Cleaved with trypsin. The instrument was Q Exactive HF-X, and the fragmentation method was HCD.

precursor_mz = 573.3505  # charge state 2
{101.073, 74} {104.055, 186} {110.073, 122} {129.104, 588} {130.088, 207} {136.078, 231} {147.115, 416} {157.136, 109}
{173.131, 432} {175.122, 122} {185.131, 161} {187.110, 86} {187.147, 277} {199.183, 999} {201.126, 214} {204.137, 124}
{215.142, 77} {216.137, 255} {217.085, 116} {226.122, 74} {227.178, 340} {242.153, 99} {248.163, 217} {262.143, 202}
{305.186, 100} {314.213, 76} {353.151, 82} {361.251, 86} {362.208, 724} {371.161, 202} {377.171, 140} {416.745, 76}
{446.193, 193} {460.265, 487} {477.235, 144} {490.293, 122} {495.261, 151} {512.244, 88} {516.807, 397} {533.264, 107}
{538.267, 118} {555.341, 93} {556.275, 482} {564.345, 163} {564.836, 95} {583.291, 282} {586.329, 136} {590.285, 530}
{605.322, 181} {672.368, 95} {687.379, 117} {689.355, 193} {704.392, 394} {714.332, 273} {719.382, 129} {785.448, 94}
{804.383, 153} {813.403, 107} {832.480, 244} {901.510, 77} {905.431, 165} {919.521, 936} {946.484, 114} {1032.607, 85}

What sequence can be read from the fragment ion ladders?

The neutral mass is 1144.686 Da for the 2+ precursor at m/z 573.3505.

y series | from C-terminus | start H2O + H+ (19.018):
y1 147.115: +128.097 = K
y2 248.163: +101.048 = T
y3 361.251: +113.088 = L/I
y4 490.293: +129.042 = E
y5 605.322: +115.029 = D
y6 704.392: +99.070 = V
y8 919.521: +215.129 = a gap that may be K + S (this step gives no order)
y9 1032.607: +113.086 = L/I
How far from the last y ion to MH+? 113.09 = L/I

b series from the N-terminal end, starting value H+ (1.007):
b2 227.178: +226.171 = perhaps L/I + L/I
b3 314.213: +87.035 = S
b? 785.448: +471.235 = a gap, left open
The whole peptide (MH+ - H2O) lies 342.24 above the last b ion, matching a gap, left open

Joining the ladders at b 314.213 and y 704.392: 128.10 = K

matched_peptide = LLSKVDELTK; calculated_mass = 1144.670 Da. Telling L from I takes more than these masses.

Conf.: 0.99
Peak assignments:
* 129.104 = y1-18
* 130.088 = y1-17
* 147.115 = y1
* 173.131 = LS-28 internal
* 187.147 = LT-28 internal
* 199.183 = a2
* 201.126 = LS internal
* 215.142 = LT internal
* 216.137 = SK internal
* 227.178 = b2
* 248.163 = y2
* 314.213 = b3
* 361.251 = y3
* 416.745 = y7(2+)
* 460.265 = y8(2+)
* 490.293 = y4
* 516.807 = y9(2+)
* 564.345 = precursor-18(2+)
* 564.836 = precursor-17(2+)
* 605.322 = y5
* 704.392 = y6
* 785.448 = b7
* 901.510 = y8-18
* 919.521 = y8
* 1032.607 = y9